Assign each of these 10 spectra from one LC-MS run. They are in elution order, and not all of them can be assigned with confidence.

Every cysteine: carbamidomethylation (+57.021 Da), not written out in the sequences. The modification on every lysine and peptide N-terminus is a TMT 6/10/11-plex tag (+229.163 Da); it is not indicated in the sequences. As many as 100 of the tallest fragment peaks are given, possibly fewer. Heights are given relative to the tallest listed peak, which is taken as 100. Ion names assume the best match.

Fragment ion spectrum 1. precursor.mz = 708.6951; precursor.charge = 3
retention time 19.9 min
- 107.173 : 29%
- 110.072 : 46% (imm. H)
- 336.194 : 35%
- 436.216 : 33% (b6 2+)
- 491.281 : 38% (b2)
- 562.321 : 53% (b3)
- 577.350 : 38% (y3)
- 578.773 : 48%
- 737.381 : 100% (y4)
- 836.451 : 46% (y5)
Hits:
1. FNAHGDSNTIVCNSK picked at isotope +2 (confidence 90%)
Calculated monoisotopic mass: 2121.0679 Da
Intensity explained: 76%

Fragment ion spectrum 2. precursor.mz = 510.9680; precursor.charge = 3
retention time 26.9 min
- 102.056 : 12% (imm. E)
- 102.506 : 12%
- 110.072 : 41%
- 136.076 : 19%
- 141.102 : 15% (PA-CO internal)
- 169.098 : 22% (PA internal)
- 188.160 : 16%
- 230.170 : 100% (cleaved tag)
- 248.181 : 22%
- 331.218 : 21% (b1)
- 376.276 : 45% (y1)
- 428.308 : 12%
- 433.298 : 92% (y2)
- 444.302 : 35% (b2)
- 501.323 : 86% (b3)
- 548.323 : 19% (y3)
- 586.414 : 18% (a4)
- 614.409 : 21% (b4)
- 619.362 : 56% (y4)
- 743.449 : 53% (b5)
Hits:
1. TIGIEPAADGK picked at isotope +1 (confidence 99%)
Calculated monoisotopic mass: 1528.8867 Da
Intensity explained: 83%

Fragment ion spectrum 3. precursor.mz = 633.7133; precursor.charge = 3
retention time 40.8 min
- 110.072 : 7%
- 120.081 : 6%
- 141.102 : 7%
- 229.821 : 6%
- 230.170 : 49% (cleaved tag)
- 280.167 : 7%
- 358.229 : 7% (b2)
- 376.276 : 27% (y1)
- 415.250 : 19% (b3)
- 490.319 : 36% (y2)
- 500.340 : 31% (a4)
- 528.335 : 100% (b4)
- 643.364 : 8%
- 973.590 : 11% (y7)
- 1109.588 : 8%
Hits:
1. GAGLPLSTPATTINK (confidence 90%)
Calculated monoisotopic mass: 1898.1243 Da
Precursor mass error: -3.3 ppm
Intensity explained: 86%

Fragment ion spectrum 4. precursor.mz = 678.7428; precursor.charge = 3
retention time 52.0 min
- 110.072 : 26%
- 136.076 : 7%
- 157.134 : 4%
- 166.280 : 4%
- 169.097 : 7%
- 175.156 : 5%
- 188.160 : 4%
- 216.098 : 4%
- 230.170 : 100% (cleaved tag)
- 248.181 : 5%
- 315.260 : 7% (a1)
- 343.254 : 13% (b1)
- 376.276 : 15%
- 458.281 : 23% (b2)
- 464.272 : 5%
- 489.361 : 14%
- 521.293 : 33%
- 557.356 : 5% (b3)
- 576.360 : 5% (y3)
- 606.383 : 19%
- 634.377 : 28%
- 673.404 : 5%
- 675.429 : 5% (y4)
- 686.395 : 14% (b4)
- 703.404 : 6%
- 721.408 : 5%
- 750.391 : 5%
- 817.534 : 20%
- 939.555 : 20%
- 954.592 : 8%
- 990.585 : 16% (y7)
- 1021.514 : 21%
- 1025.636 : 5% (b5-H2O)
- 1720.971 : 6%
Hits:
1. IDVEKPFAVAKE picked at isotope +1 (confidence 99%)
Calculated monoisotopic mass: 2032.2177 Da
Intensity explained: 41%

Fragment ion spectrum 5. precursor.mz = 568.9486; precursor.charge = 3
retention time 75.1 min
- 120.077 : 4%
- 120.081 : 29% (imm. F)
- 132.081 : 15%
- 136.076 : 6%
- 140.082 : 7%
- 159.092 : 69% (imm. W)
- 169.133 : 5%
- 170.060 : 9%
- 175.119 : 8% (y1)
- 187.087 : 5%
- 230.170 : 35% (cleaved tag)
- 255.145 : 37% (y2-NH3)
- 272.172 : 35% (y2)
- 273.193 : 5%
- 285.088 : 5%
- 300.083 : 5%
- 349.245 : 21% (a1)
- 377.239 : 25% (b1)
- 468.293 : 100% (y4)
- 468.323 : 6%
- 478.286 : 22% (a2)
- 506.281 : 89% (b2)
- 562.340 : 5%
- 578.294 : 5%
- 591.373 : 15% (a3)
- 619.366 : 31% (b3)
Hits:
1. FELWDSDDPVPR (confidence 99%)
Calculated monoisotopic mass: 1703.8358 Da
Precursor mass error: -6.9 ppm
Intensity explained: 86%

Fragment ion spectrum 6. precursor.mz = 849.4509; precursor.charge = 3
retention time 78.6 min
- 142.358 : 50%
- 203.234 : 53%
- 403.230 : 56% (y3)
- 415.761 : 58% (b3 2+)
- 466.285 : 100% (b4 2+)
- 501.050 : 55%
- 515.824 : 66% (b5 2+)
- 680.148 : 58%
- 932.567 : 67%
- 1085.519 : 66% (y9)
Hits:
1. QKDTVPWFPNDIQDLDR picked at isotope +1 (confidence 90%)
Calculated monoisotopic mass: 2544.3378 Da
Intensity explained: 55%

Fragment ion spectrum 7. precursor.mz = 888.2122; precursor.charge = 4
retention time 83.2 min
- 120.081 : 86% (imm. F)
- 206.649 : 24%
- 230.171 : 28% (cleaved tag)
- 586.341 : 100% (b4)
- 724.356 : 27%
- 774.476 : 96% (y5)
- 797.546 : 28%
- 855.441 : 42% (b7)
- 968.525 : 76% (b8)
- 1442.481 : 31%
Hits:
1. EAGVPDGLFNVVQGGAETGSLLCHHPMVAK picked at isotope +1 (confidence 60%)
2. anything else (confidence 40%)

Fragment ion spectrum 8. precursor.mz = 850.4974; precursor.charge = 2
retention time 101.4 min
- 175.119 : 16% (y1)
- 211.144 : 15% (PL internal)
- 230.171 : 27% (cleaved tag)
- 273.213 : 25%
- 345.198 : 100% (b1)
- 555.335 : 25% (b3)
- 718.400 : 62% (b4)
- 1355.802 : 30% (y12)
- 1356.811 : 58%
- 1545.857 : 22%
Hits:
1. DPLYVLSAPNLLR (confidence 90%)
Calculated monoisotopic mass: 1698.9871 Da
Precursor mass error: -4.1 ppm
Intensity explained: 73%

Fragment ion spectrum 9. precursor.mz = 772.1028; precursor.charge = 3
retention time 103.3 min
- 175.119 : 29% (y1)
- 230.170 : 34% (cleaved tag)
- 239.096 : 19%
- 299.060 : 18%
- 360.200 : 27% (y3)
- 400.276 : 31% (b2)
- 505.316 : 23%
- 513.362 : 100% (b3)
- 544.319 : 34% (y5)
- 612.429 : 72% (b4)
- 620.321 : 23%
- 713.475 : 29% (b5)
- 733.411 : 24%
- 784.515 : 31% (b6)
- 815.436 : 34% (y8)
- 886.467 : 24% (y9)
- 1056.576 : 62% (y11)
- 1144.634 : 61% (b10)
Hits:
1. VAIVTASTDGIGLAAAEALGQR picked at isotope +1 (confidence 99%)
Calculated monoisotopic mass: 2312.2903 Da
Intensity explained: 84%

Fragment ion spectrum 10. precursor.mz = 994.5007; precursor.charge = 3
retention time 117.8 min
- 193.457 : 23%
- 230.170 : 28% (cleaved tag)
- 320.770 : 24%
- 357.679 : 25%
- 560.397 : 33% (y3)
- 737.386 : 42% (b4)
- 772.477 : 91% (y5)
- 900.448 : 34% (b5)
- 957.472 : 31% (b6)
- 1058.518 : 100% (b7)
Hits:
1. CTFVYGTPTMYIDMLGQPDLAK picked at isotope +2 (confidence 65%)
2. CTFVYGTPTMYIDMLGQ[Deamidated]PDLAK picked at isotope +1 (confidence 25%)
The extra dalton could be deamidation or an isotope peak.

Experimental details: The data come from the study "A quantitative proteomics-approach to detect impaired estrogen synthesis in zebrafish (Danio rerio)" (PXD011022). The sample is from Danio rerio. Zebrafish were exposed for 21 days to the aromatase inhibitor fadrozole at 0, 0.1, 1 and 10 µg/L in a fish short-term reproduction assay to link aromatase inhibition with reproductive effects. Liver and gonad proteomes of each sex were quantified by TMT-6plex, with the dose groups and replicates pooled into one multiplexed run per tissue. For digestion, trypsin was used. Recorded on Q Exactive.